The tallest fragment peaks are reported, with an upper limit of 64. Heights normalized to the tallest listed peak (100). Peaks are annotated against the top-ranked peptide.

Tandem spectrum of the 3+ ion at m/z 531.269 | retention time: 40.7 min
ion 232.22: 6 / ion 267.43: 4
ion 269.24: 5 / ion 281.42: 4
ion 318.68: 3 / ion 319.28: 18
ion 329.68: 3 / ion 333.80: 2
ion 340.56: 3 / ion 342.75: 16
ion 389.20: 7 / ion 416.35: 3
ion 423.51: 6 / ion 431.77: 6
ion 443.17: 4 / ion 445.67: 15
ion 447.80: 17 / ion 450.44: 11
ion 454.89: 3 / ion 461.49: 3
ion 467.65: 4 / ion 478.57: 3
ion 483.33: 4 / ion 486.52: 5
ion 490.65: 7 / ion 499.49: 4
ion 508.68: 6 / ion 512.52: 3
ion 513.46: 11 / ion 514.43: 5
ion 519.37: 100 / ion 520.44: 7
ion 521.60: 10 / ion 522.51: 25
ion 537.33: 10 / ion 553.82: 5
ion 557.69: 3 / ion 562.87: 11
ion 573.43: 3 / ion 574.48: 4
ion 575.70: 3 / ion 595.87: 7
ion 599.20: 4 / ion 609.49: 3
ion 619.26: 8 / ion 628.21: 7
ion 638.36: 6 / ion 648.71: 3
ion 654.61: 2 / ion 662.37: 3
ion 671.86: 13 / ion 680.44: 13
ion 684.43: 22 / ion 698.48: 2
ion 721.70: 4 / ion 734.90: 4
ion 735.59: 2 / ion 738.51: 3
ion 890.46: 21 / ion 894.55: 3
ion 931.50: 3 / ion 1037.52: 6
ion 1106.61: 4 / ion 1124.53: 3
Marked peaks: b10-H2O++ or y5-H2O at 519.37 | y6 at 684.43 | y3 at 319.28 | y8++ at 447.80 | y6++ at 342.75 | b13-H2O++ at 671.86 | b7-H2O at 680.44 | y4 at 450.44 | b11-H2O++ at 562.87 | y5 at 537.33 | y11++ at 595.87 | y2 at 232.22 | y5++ at 269.24 | y9++ at 483.33 | b5 at 499.49 | y8 at 894.55 | b9++ at 454.89 | b6-H2O at 609.49 | b7 at 698.48
Proposed peptide: ESGKPQAPIFSMSGR
Estimated confidence: confident
Modifications: none
Monoisotopic mass: 1590.7824 Da
Explained intensity: 52%
Backbone bonds with an ion: 9 of 14
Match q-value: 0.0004
Stretches of unproven order: E1-K4, P8-I9, G14-R15

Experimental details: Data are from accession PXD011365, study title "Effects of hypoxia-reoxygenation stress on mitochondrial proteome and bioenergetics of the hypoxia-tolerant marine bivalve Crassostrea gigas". The material is from Magallana gigas. The protease here was trypsin. Which fragmentation method? CID. Fragment masses are of low resolution, good to about 0.5 m/z.